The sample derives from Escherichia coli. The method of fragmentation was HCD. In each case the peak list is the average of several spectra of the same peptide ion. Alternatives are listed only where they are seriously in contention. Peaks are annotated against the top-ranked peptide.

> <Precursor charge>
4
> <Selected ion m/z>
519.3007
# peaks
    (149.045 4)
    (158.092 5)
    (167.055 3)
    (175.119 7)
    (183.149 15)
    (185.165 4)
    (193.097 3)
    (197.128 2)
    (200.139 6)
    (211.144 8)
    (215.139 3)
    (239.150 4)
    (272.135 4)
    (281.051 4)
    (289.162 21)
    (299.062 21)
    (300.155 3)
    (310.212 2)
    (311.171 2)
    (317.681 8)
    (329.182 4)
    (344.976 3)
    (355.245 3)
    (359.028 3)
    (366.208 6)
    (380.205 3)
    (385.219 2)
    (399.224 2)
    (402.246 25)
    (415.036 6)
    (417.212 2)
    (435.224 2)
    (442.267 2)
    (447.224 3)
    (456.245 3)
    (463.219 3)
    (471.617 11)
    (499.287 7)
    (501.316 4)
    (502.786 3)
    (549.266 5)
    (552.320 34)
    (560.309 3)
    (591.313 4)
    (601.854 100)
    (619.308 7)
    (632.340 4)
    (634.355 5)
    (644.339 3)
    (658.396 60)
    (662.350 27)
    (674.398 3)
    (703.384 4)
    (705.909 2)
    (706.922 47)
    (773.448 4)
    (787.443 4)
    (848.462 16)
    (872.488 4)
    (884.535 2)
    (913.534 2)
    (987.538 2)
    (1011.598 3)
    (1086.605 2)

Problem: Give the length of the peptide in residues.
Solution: 19 residues.

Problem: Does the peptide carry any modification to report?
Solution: No, nothing to report.

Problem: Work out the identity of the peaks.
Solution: y1 +R 175.119, y3 +GG 289.162, y4 +L 402.246, y5 +V 501.316, y8 +PSY 848.462, y9^2 +R 502.786, y10^2 +V 552.320, y11^2 +V 601.854, y12^2 +L 658.396, y13^2 +P 706.922, y13^3 471.617, b2 +AK 200.139, b3 +E 329.182, b4 +I 442.267, b5 +G 499.287, b6 +Y 662.350, b7^2 +P 380.205, b8 +L 872.488, b13^2 705.909, b14^2 +Y 787.443, y1-NH3 158.092, y3-NH3 272.135, y4-NH3 385.219, y9-NH3 987.538, y10-NH3 1086.605, b3-H2O 311.171, b6-H2O 644.339, a6 634.355, PL-CO internal 183.149, PL internal 211.144, EIG internal 300.155, PLV internal 310.212, VVR internal 355.245, PSYV internal 447.224, EIGY internal 463.219, PSYVL internal 560.309

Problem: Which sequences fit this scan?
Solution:
1) AKEIGYPLVVRPSYVLGGR (prob. 99%)

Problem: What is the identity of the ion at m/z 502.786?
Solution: The identity of the m/z 502.786 peak is y9^2: the last 9 residues (RPSYVLGGR), charge 2+.